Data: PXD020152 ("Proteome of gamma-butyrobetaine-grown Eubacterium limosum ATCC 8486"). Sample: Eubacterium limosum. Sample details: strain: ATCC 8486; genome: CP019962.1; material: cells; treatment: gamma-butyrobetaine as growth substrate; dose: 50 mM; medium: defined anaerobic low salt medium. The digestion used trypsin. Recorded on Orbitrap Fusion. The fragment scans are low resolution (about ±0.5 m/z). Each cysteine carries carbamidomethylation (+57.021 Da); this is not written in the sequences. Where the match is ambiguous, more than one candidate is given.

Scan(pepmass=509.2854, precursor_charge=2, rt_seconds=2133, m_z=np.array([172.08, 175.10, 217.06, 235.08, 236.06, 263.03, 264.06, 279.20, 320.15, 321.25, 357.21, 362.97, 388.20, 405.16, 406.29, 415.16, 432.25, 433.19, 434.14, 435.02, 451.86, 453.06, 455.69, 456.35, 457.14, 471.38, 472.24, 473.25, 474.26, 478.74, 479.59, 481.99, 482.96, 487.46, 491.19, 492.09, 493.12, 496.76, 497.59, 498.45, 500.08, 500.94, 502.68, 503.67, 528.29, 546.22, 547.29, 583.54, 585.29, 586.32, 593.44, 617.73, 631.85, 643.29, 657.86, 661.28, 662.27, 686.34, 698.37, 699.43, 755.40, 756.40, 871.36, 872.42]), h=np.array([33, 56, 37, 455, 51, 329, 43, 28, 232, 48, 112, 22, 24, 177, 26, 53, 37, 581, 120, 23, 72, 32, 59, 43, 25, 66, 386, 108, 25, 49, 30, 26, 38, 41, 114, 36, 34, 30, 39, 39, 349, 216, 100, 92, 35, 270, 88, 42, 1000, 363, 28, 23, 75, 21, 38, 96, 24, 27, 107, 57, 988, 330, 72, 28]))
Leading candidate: DFGLLDPLK
P(correct): 0.99
Mods: none
Chemical formula: C48H76N10O14
Error: +2.0 ppm
Source protein: Pyridoxal 5'-phosphate synthase subunit PdxT (pdxT, A0ABT5UTQ0)
Taxon: Eubacterium limosum
Neutral mass: 1016.556 Da
Residues whose order the peaks leave open: D1-F2, P7-L8
Peaks accounted for: a2 (235.08), b2 (263.03), b3 (320.15), y3 (357.21), a4 (405.16), b4-H2O (415.16), b4 (433.19), b4 isotope (434.14), y4 (472.24), y4 isotope (473.25), precursor-H2O^2+ (500.08), b5-H2O (528.29), b5 (546.22), b5 isotope (547.29), y5 (585.29), y5 isotope (586.32), b6-H2O (643.29), b6 (661.28), b6 isotope (662.27), y6 (698.37), y6 isotope (699.43), y7 (755.40), y7 isotope (756.40), b8 (871.36), b8 isotope (872.42)